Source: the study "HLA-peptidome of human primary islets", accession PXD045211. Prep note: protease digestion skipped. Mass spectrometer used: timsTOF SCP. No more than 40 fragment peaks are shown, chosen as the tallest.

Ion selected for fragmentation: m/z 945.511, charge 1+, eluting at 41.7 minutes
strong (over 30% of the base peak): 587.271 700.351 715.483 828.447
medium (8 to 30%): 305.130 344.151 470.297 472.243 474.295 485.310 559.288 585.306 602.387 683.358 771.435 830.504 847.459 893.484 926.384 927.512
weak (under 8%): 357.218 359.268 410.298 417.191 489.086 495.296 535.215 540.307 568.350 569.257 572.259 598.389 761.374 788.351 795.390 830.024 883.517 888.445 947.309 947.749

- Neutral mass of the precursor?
  (m/z − 1.00728) × 1 = 944.504 Da.

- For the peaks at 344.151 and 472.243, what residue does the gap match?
  gap=128.092; residue=lysine (K); residue mass=128.095

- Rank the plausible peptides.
  #1 DDIKDLKV, probability 90%

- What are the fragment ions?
  b3 344.151
internal-DIK 357.218
y3 359.268
internal-IKDL 470.297
b4 472.243
y4 474.295
internal-KDLK 485.310
b5-H2O 569.257
b5 587.271
y5 602.387
b6 700.351
y6 715.483
b7 828.447
y7 830.504
parent-H2O 927.512

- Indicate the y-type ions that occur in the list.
  y3, y4, y5, y6 and y7.

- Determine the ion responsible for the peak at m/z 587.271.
  m/z 587.271, ion b5, the first 5 residues (DDIKD), charge 1+.

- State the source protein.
  Helicase MOV-10 (MOV10, Q9HCE1), residues 855 to 862.

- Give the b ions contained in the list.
  b3, b4, b5, b6 and b7.